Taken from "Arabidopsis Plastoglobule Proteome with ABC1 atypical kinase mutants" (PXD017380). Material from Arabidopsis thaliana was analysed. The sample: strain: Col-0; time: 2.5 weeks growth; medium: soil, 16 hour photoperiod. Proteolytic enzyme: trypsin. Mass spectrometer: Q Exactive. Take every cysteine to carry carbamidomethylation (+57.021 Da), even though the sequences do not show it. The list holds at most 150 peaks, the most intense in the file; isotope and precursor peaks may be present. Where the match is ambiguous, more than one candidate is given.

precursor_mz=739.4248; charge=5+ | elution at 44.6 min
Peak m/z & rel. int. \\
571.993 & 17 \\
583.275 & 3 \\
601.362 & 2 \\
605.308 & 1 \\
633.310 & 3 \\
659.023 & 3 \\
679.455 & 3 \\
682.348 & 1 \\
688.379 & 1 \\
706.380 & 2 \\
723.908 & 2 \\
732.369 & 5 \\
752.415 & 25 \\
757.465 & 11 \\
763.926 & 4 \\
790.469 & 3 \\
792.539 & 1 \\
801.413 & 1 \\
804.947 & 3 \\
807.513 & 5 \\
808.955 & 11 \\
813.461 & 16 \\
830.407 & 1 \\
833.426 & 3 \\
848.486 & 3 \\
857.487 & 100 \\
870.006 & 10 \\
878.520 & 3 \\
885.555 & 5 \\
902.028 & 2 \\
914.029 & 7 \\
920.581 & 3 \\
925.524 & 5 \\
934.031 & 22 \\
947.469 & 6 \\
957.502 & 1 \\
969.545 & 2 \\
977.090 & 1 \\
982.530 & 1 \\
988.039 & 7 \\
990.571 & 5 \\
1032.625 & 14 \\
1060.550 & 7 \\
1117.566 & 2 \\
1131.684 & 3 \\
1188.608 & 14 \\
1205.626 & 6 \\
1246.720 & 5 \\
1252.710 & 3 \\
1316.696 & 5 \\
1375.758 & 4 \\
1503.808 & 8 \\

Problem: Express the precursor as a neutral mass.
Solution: 3692.088 Da. Working: subtract the proton mass 1.00728 from the m/z, then multiply by 5.

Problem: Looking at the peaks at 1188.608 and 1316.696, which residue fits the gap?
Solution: Measured gap 128.088 versus residue mass 128.095: a match to lysine (K).

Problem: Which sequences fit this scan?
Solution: TRDM(ox)IVTNLGAKPLVLQIPIGAEDVFKGVVDLVR [almost certain, 99%]

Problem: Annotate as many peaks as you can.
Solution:
571.99 y16+++
583.28 internal-PIGAED
601.36 y5
605.31 a5
633.31 b5
688.38 y12++
723.91 y13++
732.37 b6
752.42 y14++
757.47 y7
763.93 b14++
804.95 b15-NH3++
808.96 y15++
813.46 b15++
833.43 b7
848.49 y16-H2O++
857.49 y16++
870.01 b16++
878.52 y25+++
885.56 y8
914.03 y17++
925.52 b17-NH3++
934.03 b17++
947.47 b8
969.55 y18-NH3++
990.57 b18++
1032.63 y9
1060.55 b9
1117.57 b10
1131.68 y10
1188.61 b11
1246.72 y11
1252.71 b12-CH4SO
1316.70 b12
1375.76 y12
1503.81 y14